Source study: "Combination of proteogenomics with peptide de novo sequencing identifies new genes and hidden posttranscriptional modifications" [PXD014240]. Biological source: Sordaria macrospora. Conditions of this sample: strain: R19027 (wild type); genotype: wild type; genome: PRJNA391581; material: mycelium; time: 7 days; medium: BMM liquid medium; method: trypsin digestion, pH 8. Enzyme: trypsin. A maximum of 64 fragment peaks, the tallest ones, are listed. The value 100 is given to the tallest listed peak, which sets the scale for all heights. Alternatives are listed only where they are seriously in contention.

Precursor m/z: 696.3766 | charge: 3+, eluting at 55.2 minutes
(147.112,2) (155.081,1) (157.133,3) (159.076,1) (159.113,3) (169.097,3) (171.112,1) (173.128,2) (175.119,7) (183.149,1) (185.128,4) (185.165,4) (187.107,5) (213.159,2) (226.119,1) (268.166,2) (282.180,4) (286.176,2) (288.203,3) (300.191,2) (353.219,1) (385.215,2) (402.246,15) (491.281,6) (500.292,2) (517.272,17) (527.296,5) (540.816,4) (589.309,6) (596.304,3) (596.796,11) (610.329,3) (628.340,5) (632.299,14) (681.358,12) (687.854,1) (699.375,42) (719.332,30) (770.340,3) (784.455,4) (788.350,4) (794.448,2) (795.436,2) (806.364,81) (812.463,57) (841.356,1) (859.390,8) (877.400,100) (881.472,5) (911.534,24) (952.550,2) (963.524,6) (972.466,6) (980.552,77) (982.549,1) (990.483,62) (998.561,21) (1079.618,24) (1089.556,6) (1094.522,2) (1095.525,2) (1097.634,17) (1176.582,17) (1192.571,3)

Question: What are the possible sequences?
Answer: KQQAATALVSVIASSDDNIR [0.99]

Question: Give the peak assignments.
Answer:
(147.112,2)[none] (155.081,1)[none] (157.133,3)[int AL-CO] (159.076,1)[int AS] (159.113,3)[int VS-CO] (169.097,3)[int VS-H2O] (171.112,1)[none] (173.128,2)[none] (175.119,7)[y(1)] (183.149,1)[none] (185.128,4)[int AL] (185.165,4)[int LV-CO] (187.107,5)[int VS] (213.159,2)[int LV] (226.119,1)[none] (268.166,2)[int TAL-H2O] (282.180,4)[int LVS-H2O] (286.176,2)[int TAL] (288.203,3)[y(2)] (300.191,2)[int LVS] (353.219,1)[none] (385.215,2)[b(3)] (402.246,15)[y(3)] (491.281,6)[none] (500.292,2)[none] (517.272,17)[y(4)] (527.296,5)[b(5)] (540.816,4)[none] (589.309,6)[none] (596.304,3)[none] (596.796,11)[none] (610.329,3)[b(6)-H2O] (628.340,5)[b(6)] (632.299,14)[y(5)] (681.358,12)[none] (687.854,1)[none] (699.375,42)[b(7)] (719.332,30)[y(6)] (770.340,3)[none] (784.455,4)[none] (788.350,4)[y(7)-H2O] (794.448,2)[b(8)-H2O] (795.436,2)[b(8)-NH3] (806.364,81)[y(7)] (812.463,57)[b(8)] (841.356,1)[none] (859.390,8)[y(8)-H2O] (877.400,100)[y(8)] (881.472,5)[none] (911.534,24)[b(9)] (952.550,2)[none] (963.524,6)[none] (972.466,6)[y(9)-H2O] (980.552,77)[b(10)-H2O] (982.549,1)[none] (990.483,62)[y(9)] (998.561,21)[b(10)] (1079.618,24)[b(11)-H2O] (1089.556,6)[y(10)] (1094.522,2)[none] (1095.525,2)[none] (1097.634,17)[b(11)] (1176.582,17)[y(11)] (1192.571,3)[none]